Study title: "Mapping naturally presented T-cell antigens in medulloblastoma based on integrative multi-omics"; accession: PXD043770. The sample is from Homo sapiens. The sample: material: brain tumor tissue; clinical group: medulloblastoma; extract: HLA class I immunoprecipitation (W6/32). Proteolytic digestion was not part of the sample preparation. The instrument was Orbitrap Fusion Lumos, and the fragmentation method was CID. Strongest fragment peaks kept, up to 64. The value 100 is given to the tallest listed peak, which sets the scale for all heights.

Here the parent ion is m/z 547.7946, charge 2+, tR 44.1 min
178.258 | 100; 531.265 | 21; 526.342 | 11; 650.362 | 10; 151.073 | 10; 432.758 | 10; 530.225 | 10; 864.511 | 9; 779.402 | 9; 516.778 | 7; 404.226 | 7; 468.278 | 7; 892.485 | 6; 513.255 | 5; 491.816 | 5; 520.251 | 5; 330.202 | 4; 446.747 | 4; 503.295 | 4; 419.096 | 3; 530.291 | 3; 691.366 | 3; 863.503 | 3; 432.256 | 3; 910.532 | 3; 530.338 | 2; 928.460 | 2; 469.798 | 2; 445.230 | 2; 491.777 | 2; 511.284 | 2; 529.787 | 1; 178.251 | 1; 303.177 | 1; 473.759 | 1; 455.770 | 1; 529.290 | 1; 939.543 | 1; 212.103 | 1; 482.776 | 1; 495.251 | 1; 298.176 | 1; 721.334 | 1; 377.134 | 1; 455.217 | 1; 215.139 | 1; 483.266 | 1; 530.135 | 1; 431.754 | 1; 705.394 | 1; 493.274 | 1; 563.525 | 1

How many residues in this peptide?
9 residues in total.

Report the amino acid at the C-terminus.
Arginine (R).

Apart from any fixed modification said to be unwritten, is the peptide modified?
No, none.

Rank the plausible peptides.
{"TTIEFVTQR": "99%"}

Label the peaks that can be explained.
303.18: y2
404.23: y3
503.30: y4
650.36: y5
779.40: y6
892.49: y7
446.75: y7^2
445.23: b4
691.37: b6
298.18: b3-18